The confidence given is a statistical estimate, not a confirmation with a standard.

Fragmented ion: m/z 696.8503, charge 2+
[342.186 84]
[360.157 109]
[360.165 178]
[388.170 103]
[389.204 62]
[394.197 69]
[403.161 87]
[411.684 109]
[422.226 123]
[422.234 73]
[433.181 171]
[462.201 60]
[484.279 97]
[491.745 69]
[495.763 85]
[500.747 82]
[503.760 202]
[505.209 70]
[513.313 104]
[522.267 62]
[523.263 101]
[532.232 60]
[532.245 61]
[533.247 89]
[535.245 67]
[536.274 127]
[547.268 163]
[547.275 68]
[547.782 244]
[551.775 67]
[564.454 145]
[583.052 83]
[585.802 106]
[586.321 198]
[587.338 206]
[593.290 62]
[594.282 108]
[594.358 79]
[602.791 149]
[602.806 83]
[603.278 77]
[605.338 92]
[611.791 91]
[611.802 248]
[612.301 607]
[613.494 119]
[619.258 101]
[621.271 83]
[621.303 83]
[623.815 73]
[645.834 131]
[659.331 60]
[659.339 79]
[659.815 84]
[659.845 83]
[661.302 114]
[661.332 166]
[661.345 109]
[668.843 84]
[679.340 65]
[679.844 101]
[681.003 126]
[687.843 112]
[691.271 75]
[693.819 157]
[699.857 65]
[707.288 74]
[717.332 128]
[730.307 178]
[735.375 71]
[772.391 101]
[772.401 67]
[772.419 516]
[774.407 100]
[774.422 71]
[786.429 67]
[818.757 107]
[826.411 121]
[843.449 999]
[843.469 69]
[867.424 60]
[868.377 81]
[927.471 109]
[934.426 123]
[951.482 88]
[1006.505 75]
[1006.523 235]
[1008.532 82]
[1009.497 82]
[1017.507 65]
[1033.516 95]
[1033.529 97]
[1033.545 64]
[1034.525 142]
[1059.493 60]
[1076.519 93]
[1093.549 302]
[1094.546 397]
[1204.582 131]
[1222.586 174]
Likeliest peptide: AVESYANAKVHFG 0.99
Formula: C63H93N17O19
Precursor error: +1.9 ppm
Backbone bonds with an ion: 10 of 12
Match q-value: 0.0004
Protein: Kynurenine 3-monooxygenase (Kmo, Q91WN4)
Protein positions: 121-133
Measured neutral mass: 1391.686 Da
Order not fixed by the main ion series: N7-A8, K9-V10
Marked peaks:
- 360.165: y3
- 422.226: y8++
- 503.760: y9++
- 532.245: b5-H2O
- 547.275: y10++
- 585.802: b11++
- 587.338: y5
- 602.791: y11-H2O++
- 603.278: b6-H2O
- 611.791: y11++
- 659.331: b12++
- 661.332: y12++
- 687.843: precursor-H2O++
- 717.332: b7-H2O
- 772.419: y7
- 826.411: y8-NH3
- 843.449: y8
- 1006.505: y9
- 1033.529: b10
- 1076.519: y10-NH3
- 1093.549: y10
- 1094.546: y10 13C
- 1204.582: y11-H2O
- 1222.586: y11

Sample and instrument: The material is from Mus musculus. Recorded for this sample: material: liver; extract: endogenous peptide extract. Keep in mind that nobody digested this sample with a protease before measuring it. What were the spectra measured on? timsTOF HT.